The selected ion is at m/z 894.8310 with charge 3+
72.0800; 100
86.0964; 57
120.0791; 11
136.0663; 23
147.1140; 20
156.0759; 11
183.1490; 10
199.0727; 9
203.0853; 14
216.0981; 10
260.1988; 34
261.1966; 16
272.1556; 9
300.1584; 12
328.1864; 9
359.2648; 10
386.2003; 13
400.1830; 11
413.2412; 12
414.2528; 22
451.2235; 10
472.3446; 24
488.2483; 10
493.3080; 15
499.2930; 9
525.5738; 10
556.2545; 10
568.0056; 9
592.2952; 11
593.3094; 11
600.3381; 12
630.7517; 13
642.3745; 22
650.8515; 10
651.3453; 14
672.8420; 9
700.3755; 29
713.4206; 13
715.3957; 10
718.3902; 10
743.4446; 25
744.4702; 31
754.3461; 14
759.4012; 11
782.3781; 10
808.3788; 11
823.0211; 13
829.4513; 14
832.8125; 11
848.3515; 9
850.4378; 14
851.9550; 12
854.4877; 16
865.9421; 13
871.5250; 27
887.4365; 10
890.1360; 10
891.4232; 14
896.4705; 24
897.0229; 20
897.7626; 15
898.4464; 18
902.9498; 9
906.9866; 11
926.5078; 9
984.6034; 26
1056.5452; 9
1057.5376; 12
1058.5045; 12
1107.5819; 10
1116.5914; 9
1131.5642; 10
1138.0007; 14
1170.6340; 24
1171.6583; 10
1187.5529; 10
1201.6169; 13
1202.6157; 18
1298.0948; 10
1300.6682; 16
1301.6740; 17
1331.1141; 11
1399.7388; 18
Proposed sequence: TGISGALIGNTSEVVLDALQGDVLVLK (fairly high, 90%)
PTMs: none; Precursor mass error: -5.2 ppm; Intensity explained: 39%; Backbone bonds with an ion: 12 of 26; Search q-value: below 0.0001; From protein: Universal stress protein family (PP_2187, Q88KV2); Residues: 247-273; Species: Pseudomonas putida; Precursor neutral mass: 2681.471 Da; Residues whose order the peaks leave open: T1-I3, S4-L7, G9-E13, L16-A18, Q20-V23
Peak assignments: {"72.0800": "Imm-V", "86.0964": "Imm-L/I", "147.1140": "y1", "216.0981": "internal-SGA", "260.1988": "y2", "272.1556": "b3", "328.1864": "internal-EVV", "359.2648": "y3", "386.2003": "internal-IGNT", "400.1830": "internal-QGDV", "413.2412": "internal-LDAL", "472.3446": "y4", "600.3381": "b7", "642.3745": "y12++", "713.4206": "b8", "854.4877": "y8-NH3", "871.5250": "y8", "984.6034": "y9", "1201.6169": "b13", "1202.6157": "b13 13C", "1300.6682": "b14", "1301.6740": "b14 13C", "1399.7388": "b15"}

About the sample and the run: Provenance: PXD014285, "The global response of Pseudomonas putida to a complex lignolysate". Sampled organism(s): Pseudomonas putida KT2440. Digestion was done with trypsin. Mass spectrometer: 6550 iFunnel Q-TOF LC/MS.